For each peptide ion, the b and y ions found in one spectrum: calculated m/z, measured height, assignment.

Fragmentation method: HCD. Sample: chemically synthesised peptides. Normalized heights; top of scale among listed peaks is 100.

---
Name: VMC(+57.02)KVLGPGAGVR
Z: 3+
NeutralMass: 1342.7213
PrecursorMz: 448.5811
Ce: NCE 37
m_z: [175.119,231.116,274.187,278.664,307.174,331.209,391.147,402.246,443.238,459.267,477.298,519.242,556.320,557.313,613.342,618.310,726.426,788.416,825.494,953.589,1113.620]
y: [37,8,3,25,2,15,8,17,1,87,3,16,47,13,100,8,94,1,59,12,2]
annotation: ["y1","b2","y2","y6^2+","y7^2+","y3","b3","y4","b8^2+","y5","y10^2+","b4","y6","y11^2+","y7","b5","y8","b7","y9","y10","y11"]

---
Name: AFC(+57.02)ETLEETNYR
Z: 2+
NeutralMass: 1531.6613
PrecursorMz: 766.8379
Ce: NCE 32
m_z: [175.119,219.113,338.182,379.143,452.225,508.186,553.273,609.234,657.785,682.315,722.318,811.358,924.442,1025.490,1154.532,1314.563]
y: [17,28,13,32,15,5,43,4,2,60,3,100,67,89,51,34]
annotation: ["y1","b2","y2","b3","y3","b4","y4","b5","y10^2+","y5","b6","y6","y7","y8","y9","y10"]

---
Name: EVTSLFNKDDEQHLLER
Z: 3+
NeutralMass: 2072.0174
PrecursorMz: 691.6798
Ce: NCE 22
m_z: [175.119,229.118,330.166,334.198,398.227,417.246,462.749,520.262,530.330,641.823,667.389,677.350,698.844,772.379,828.921,872.437,922.961,949.960,1034.515,1149.542]
y: [12,32,8,12,12,12,16,32,16,8,20,12,24,84,28,36,100,8,8,4]
annotation: ["y1","b2","b3","y5^2+","y6^2+","y3","y7^2+","y8^2+","y4","y10^2+","y5","b6","y11^2+","y12^2+","y13^2+","y14^2+","y15^2+","b16^2+","b9","b10"]

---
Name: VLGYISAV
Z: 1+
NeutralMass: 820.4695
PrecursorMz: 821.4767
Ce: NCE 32
m_z: [118.086,189.123,213.160,270.181,276.155,389.239,433.245,546.329,552.303,633.361,704.398]
y: [3,12,62,100,14,9,84,9,1,3,4]
annotation: ["y1","y2","b2","b3","y3","y4","b4","b5","y5","b6","b7"]

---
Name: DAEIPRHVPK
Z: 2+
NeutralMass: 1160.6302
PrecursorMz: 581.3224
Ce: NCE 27
m_z: [147.113,187.071,244.166,316.114,343.234,367.227,410.209,423.769,429.198,459.743,488.290,508.270,523.809,733.447,819.411,846.531,918.479,975.573,1015.532]
y: [17,7,95,27,4,5,4,10,3,9,6,5,21,32,10,4,100,4,5]
annotation: ["y1","b2","y2","b3","y3","y6^2+","b7^2+","y7^2+","b4","b8^2+","y8^2+","b9^2+","y9^2+","y6","b7","y7","b8","y8","b9"]

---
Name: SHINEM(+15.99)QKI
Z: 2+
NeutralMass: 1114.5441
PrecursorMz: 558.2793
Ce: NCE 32
m_z: [132.102,225.098,260.197,338.182,364.655,388.255,452.225,492.732,514.763,535.291,581.268,728.303,778.376,856.362,891.460]
y: [1,100,13,27,3,3,16,1,11,5,13,13,21,12,27]
annotation: ["y1","b2","y2","b3","b6^2+","y3","b4","b8^2+","y8^2+","y4","b5","b6","y6","b7","y7"]

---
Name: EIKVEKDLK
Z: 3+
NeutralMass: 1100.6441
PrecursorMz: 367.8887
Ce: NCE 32
m_z: [147.113,188.116,252.163,260.197,316.684,366.219,375.224,430.266,470.297,478.277,486.808,503.319,599.340,632.361,731.430,842.462]
y: [100,2,8,83,1,12,61,16,3,9,2,22,3,20,22,2]
annotation: ["y1","y3^2+","y4^2+","y2","y5^2+","y6^2+","y3","y7^2+","b4","b8^2+","y8^2+","y4","b5","y5","y6","b7"]

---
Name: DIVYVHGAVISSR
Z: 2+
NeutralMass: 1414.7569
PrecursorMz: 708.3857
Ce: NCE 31
m_z: [175.119,229.118,328.187,349.183,413.730,462.267,463.264,491.250,544.796,561.336,590.318,594.330,632.373,650.872,689.394,727.377,826.453,855.436,925.521,1088.585,1187.653,1241.652]
y: [23,46,73,10,57,6,24,27,24,7,8,29,8,6,78,5,100,4,38,35,11,4]
annotation: ["y1","b2","b3","y3","y8^2+","y4","y9^2+","b4","y10^2+","y5","b5","y11^2+","y6","y12^2+","y7","b6","y8","b8","y9","y10","y11","b12"]

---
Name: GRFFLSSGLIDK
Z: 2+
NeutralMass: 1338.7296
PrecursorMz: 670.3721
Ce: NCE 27
m_z: [147.113,214.130,262.140,375.224,426.722,483.264,488.308,508.267,545.329,621.351,632.361,708.383,719.393,795.415,832.477,852.436,965.520,979.546,1078.604,1126.614,1193.631]
y: [47,8,97,28,7,7,5,4,5,13,7,8,17,8,9,46,94,4,100,15,84]
annotation: ["y1","b2","y2","y3","b8^2+","b9^2+","y4","b4","y5","b5","y6","b6","y7","b7","y8","b8","b9","y9","b10","y10","b11"]